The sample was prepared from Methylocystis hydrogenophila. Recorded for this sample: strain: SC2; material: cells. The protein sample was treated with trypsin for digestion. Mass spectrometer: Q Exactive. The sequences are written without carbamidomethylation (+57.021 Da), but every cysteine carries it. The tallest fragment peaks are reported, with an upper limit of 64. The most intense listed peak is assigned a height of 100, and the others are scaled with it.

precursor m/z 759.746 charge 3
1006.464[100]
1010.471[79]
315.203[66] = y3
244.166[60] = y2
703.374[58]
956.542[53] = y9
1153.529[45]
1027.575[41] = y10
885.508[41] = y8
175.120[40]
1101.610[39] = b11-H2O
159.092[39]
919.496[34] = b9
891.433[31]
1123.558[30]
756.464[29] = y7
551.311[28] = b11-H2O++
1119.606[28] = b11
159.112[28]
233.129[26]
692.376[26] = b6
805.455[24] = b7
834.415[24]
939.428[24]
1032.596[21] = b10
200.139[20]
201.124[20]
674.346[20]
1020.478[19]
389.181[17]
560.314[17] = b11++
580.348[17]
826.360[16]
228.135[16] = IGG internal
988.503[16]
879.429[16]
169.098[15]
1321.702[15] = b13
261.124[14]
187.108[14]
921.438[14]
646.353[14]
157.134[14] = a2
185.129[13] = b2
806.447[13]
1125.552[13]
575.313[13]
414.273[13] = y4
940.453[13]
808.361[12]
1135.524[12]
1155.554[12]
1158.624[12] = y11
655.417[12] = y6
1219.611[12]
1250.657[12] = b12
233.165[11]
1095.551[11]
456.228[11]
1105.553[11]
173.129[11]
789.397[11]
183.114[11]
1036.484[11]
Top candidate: IALEHQIGGLSMAAETQLVAPK
Posterior probability: 99%
Mods: none
Formula: C100H169N27O31S
Explained intensity: 39%
Cleavages seen: 14 of 21
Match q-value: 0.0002
Order not shown by the fragments: I1-A2, L3-Q6, Q17-L18, P21-K22